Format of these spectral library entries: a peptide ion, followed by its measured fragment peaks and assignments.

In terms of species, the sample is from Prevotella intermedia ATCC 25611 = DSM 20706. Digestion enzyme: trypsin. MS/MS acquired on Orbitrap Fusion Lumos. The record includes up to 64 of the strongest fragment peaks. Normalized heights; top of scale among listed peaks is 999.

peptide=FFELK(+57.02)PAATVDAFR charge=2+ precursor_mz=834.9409
mz 120.081 intens 71 "imm(F)"
mz 129.102 intens 50
mz 136.076 intens 16
mz 141.102 intens 31 "int(PA-CO)"
mz 159.092 intens 10
mz 169.097 intens 73 "int(PA)"
mz 173.129 intens 14
mz 175.119 intens 37 "y1"
mz 178.247 intens 10
mz 186.124 intens 127
mz 197.129 intens 12
mz 215.139 intens 13 "int(EL-CO)"
mz 242.186 intens 15
mz 243.135 intens 12 "int(EL)"
mz 267.150 intens 164 "a2"
mz 277.119 intens 35 "int(FE)"
mz 282.182 intens 82
mz 295.145 intens 202 "b2"
mz 299.209 intens 22 "int(LK(+57.02))"
mz 390.204 intens 19 "y7^2"
mz 393.224 intens 99 "y3"
mz 396.192 intens 14 "a3"
mz 411.224 intens 10
mz 424.188 intens 232 "b3"
mz 509.275 intens 11 "a4"
mz 517.273 intens 15
mz 537.271 intens 27 "b4"
mz 555.278 intens 12 "int(PAATVD)"
mz 566.810 intens 34 "y10^2"
mz 678.869 intens 12 "y12-H2O^2"
mz 708.367 intens 17 "y6"
mz 761.408 intens 11 "y13^2"
mz 779.407 intens 27 "y7"
mz 850.443 intens 30 "y8"
mz 929.485 intens 18 "y9-H2O"
mz 930.471 intens 23 "y9-NH3"
mz 947.495 intens 999 "y9"
mz 987.490 intens 57
mz 1075.589 intens 15
mz 1115.589 intens 14 "y10-NH3"
mz 1132.611 intens 101 "y10"
mz 1245.696 intens 40 "y11"
mz 1374.734 intens 26 "y12"
Match confidence: 90%